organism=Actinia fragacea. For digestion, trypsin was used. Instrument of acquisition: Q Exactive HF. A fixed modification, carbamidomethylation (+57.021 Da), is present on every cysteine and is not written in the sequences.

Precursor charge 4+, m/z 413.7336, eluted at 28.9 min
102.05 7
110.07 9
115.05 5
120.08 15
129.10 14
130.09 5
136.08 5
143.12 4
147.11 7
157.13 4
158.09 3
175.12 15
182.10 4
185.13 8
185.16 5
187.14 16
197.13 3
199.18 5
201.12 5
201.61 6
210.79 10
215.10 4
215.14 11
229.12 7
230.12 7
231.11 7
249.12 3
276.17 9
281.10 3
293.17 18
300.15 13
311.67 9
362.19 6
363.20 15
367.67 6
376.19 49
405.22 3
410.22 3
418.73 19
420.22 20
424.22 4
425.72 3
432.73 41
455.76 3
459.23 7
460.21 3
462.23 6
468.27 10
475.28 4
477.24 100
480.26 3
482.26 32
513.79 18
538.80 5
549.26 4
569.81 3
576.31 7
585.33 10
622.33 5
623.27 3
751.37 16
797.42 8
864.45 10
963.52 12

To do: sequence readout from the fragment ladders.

Neutral mass 1650.905 Da (precursor m/z 413.7336, 4+).

Reading the y ions from the C-terminus, with water plus a proton (19.018) as the start:
y1 175.12: +156.10 = R
y2 276.17: +101.05 = T
y3 363.20: +87.03 = S
y4 420.22: +57.02 = G
y5 477.24: +57.02 = G
y6 576.31: +99.07 = V
Last y ion to MH+: 1075.60 = a gap that this step does not resolve

From a start of one proton (1.007), the b ions read from the N-terminal end:
b ion 622.33: +621.32 = a gap that this step does not resolve
b ion 751.37: +129.04 = E
b ion 864.45: +113.08 = L/I
b ion 963.52: +99.07 = V

b 963.52 plus y 576.31 differs from the neutral mass plus two protons by 113.09 = L/I

Together the steps give <gap 621.32>ELVLVGGSTR, with each open stretch written as its mass. L stands for leucine or isoleucine, which have the same mass.

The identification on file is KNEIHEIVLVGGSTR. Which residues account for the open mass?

- KNEIH: calculated 621.323, observed 621.32
Its calculated mass is 1650.905 Da, and the precursor gives 1650.905.

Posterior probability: 99%
Peak labels: y1 175.12, y2 276.17, y3 363.20, y3^2 182.10, y4 420.22, y5 477.24, y6 576.31, b5 622.33, b5^2 311.67, b6 751.37, b6^2 376.19, b7 864.45, b7^2 432.73, b8 963.52, b8^2 482.26, b9^2 538.80, y1-17 158.09, y4-18^2 201.61, y5-18 459.23, y5-17 460.21, y5-18^2 230.12, b6-17^2 367.67, b7-17^2 424.22, int(GG) 115.05, imm. E 102.05, imm. H 110.07